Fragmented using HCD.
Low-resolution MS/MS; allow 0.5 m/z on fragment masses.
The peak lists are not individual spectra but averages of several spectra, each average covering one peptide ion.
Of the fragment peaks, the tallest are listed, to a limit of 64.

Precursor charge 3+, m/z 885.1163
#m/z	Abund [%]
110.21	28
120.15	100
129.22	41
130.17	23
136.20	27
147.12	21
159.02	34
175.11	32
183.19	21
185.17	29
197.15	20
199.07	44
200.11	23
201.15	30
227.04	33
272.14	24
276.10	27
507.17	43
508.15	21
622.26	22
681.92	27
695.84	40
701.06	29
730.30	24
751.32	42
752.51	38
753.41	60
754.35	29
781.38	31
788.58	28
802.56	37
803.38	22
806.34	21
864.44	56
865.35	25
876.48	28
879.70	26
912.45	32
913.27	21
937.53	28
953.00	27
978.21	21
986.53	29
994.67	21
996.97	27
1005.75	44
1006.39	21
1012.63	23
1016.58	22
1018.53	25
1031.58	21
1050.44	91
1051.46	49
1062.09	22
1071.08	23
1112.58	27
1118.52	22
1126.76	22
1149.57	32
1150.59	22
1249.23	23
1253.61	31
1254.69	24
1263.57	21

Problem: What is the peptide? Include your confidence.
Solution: AAFQLLHMVLEHNVWLEDAFNR
How sure: 99%
Could also be: none

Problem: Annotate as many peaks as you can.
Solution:
120.15 Imm-F
1050.44 y8
864.44 y7
1051.46 y8 isotope
1005.75 y16 2+
507.17 y4
751.32 y6
695.84 b12 2+
802.56 b14 2+
159.02 Imm-W
175.11 y1
912.45 b8
1149.57 y9
1253.61 b11
781.38 b7
701.06 y11 2+
865.35 y7 isotope
272.14 b3-H2O or y2-NH3
1254.69 b11 isotope
1150.59 y9 isotope
1118.52 y18 2+
1062.09 y17 2+
1016.58 b17 2+
622.26 y5
913.27 b8 isotope
1263.57 y10

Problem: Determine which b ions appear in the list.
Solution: b7, b8, b11, b12, b14 and b17.

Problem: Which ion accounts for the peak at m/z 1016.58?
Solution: m/z 1016.58 represents b17 2+, namely the first 17 residues (AAFQLLHMVLEHNVWLE), charge 2+.

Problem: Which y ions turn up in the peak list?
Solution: y1, y4, y5, y6, y7, y8, y9, y10, y11, y16, y17 and y18.